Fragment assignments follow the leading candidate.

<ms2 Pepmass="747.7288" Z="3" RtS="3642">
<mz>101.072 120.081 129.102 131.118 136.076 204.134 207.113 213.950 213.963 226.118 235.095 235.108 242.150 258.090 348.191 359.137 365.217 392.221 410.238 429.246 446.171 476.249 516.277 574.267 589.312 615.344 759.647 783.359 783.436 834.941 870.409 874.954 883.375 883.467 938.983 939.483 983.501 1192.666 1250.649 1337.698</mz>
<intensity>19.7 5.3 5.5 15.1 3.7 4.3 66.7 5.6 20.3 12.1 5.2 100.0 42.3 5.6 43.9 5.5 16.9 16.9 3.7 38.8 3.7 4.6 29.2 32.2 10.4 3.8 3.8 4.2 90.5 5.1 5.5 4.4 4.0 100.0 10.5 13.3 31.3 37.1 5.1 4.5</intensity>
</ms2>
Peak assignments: 101.07 (imm Q), 120.08 (imm F), 129.10 (y1-18), 204.13 (y2), 207.11 (a2), 226.12 (int QP), 235.11 (b2), 242.15 (int LQ), 258.09 (int PC[+57.0215]), 348.19 (b3), 359.14 (int PC[+57.0215]T), 392.22 (y8(2+)), 410.24 (int PQAI), 429.25 (y4), 446.17 (int PC[+57.0215]TS), 476.25 (b4), 516.28 (y5), 574.27 (int PC[+57.0215]TSK), 615.34 (y6), 783.44 (y8), 834.94 (y16(2+)), 874.95 (y17-17(2+)), 883.47 (y17(2+)), 938.98 (y18-17(2+)), 939.48 (y18-17(2+) M+1), 1192.67 (y12)
Possible peptides:
#1 SFLQPC[+57.0215]TSKPQAIPAVSPQGK (confident, 99%)
Calculated monoisotopic mass: 2240.1623 Da; Precursor mass error: +1.0 ppm; Matched intensity: 84%; Cleavages seen: 10 of 20; Organism: Mus musculus; Neutral mass: 2240.165 Da; Stretches of unproven order: S1-F2, C6-K9, P10-I13, P14-A15, P18-Q19, G20-K21

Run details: Species of origin: Mus musculus. Sample details: strain: mHippoE-2; material: hippocampal cell line lysate; extract: RNA pulldown, streptavidin-agarose, biotin elution. Enzymatic digestion was performed using trypsin. Analysis was carried out on Q Exactive HF.